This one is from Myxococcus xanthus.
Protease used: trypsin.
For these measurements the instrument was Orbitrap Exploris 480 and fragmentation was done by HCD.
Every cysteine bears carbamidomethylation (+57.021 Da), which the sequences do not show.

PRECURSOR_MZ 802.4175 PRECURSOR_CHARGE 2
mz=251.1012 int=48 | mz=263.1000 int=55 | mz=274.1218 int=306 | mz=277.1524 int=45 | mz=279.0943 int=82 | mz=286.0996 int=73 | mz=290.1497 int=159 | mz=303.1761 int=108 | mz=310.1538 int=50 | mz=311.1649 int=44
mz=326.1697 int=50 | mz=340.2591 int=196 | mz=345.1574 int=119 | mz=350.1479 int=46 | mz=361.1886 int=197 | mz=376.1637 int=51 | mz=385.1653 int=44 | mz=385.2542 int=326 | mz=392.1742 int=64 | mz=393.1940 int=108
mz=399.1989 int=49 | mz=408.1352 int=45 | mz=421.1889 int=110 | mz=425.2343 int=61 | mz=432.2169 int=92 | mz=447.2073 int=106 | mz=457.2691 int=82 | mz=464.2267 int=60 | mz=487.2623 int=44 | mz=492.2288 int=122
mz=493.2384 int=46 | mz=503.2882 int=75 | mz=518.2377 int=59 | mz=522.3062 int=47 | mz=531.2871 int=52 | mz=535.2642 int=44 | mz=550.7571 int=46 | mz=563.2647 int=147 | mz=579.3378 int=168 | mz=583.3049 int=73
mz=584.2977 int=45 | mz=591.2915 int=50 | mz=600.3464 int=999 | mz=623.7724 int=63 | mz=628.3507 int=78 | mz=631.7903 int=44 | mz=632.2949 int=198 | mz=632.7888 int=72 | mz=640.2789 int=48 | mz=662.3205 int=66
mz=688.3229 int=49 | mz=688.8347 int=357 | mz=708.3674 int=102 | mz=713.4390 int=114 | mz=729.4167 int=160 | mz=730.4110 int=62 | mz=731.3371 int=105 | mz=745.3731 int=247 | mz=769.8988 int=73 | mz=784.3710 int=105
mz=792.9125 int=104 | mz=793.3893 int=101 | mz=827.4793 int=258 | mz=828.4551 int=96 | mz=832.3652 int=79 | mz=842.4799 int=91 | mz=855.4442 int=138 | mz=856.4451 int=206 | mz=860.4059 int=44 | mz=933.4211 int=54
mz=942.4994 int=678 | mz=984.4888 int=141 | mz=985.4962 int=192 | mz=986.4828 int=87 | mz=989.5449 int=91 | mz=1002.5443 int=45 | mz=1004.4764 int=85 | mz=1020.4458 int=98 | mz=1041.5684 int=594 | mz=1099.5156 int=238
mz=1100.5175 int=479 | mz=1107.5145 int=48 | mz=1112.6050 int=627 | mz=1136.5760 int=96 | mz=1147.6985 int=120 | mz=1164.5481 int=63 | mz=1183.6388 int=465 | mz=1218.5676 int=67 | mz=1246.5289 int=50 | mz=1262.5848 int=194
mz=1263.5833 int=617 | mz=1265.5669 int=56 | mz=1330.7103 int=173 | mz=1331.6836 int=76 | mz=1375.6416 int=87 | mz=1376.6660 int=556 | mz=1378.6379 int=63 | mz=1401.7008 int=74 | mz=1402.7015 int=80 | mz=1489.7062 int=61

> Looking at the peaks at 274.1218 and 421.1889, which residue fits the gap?
It works out to 147.0671, which fits phenylalanine (F) (residue mass 147.0684).

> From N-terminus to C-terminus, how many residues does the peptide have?
Residue count: 15.

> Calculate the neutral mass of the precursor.
A neutral mass of 1602.820 Da follows from (m/z − 1.00728) × 2.

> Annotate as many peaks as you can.
y2 = 303.1761, y4 = 503.2882, y5 = 600.3464, y6 = 713.4390, y7 = 827.4793, y8 = 942.4994, y9 = 1041.5684, y10 = 1112.6050, y11 = 1183.6388, y12 = 1330.7103, b3 = 274.1218, b4 = 421.1889, b5 = 492.2288, b6 = 563.2647, b7 = 662.3205, b10 = 1004.4764, b10-H2O = 986.4828, a4 = 393.1940, internal-AFA = 290.1497, internal-AFAA = 361.1886

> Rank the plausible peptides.
AMAFAAVDNIPSIQR
Probability correct: 0.99
Not ruled out: nothing close